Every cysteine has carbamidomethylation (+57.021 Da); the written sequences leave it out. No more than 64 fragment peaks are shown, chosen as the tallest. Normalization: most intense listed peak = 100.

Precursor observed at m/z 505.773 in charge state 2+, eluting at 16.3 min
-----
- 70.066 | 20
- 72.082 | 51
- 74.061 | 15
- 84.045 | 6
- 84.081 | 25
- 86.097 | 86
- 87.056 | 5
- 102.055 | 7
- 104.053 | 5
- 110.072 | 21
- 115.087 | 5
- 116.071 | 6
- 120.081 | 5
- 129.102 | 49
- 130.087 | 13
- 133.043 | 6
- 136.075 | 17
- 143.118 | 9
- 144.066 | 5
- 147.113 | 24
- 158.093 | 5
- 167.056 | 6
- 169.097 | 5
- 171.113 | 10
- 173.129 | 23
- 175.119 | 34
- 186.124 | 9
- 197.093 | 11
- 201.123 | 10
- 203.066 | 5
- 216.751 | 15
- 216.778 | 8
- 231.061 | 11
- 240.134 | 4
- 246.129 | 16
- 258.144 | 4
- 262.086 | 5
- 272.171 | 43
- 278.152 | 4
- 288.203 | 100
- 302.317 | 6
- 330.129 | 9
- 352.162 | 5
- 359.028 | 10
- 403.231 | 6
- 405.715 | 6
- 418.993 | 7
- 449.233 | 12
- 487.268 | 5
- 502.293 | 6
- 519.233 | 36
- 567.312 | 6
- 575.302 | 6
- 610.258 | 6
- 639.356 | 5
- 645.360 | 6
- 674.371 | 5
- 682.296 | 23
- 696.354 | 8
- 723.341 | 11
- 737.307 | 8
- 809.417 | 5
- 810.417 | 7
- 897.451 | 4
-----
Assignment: LSGNHVDIR
Confidence: high, 99%
Other candidates: none
Modifications: none | Formula: C42H71N15O14 | Theoretical neutral mass: 1009.5305 Da | Cleavages seen: 8 of 8 | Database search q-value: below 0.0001 | Neutral mass: 1009.531 Da
Peak assignments: y1 175.119 | y2 288.203 | y3 403.231 | y4 502.293 | y5 639.356 | y7 810.417 | y7++ 405.715 | y8 897.451 | y8++ 449.233 | b2 201.123 | b3 258.144 | b7 723.341 | y1-NH3 158.093 | b3-H2O 240.134 | a2 173.129 | int(HVD) 352.162 | immonium V 72.082 | immonium L/I 86.097 | immonium N 87.056 | immonium H 110.072

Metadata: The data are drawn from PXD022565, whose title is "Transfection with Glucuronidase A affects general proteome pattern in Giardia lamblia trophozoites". The sample was prepared from Giardia duodenalis assemblage B. The study tests how stable transfection with a plasmid expressing a foreign gene (E. coli glucuronidase A, GusA, with a puromycin resistance marker) changes the whole proteome of Giardia lamblia WBC6 trophozoites. Untransfected and GusA-transfected trophozoites were compared by label-free shotgun proteomics with three biological replicates each and three repeat injections. The protease used was trypsin. Data were collected with HCD fragmentation on Q Exactive HF.